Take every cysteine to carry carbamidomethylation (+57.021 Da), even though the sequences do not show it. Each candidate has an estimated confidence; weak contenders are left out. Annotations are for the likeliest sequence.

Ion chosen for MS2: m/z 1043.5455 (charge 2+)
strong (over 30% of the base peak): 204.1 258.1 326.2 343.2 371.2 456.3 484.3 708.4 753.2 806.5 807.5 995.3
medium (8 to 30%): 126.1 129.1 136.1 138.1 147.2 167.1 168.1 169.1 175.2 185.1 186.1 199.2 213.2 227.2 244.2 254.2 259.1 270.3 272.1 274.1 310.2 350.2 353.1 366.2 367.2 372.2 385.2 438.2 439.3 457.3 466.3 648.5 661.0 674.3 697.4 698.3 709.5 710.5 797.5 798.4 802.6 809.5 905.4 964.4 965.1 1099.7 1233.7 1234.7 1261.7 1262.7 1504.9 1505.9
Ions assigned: 147.2 [y1]; 244.2 [y2]; 806.5 [y7]; 905.4 [y8]; 1234.7 [y11]; 258.1 [b3]; 371.2 [b4]; 484.3 [b5]; 129.1 [y1-H2O]; 227.2 [y2-NH3]; 708.4 [y7-H3PO4]; 1233.7 [y12-H3PO4]; 661.0 [y13-H3PO4 2+]; 1504.9 [y15-H3PO4]; 809.5 [y16-H3PO4 2+]; 466.3 [b5-H2O]; 343.2 [a4]; 456.3 [a5]; 753.2 [y15-H3PO4 2+ or y14 2+]; 372.2 [b4 isotope]; 1505.9 [y15-H3PO4 isotope]
Proposed sequence: TGVLLPSSPEAEVPGKLS(+79.97)PK
Estimated confidence: secure, 99%
Formula: C90H153N22O32P
Theoretical neutral mass: 2085.0759 Da
Bonds covered: 8 of 19
Protein: NUAK family SNF1-like kinase 1 (NUAK1, O60285)
Position in protein: 438-457
Taxon: Homo sapiens
Precursor neutral mass: 2085.076 Da

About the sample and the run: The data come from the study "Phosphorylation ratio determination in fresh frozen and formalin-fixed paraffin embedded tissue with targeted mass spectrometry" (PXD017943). organism=Homo sapiens. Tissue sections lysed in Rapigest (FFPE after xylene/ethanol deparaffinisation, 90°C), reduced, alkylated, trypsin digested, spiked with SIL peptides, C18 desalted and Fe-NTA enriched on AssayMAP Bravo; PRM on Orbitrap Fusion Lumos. Recorded for this sample: material: fresh frozen brain tissue; clinical group: normal brain. The experiment used Orbitrap Fusion Lumos as its mass spectrometer. Fragments were measured at unit resolution, so match them within 0.5 m/z.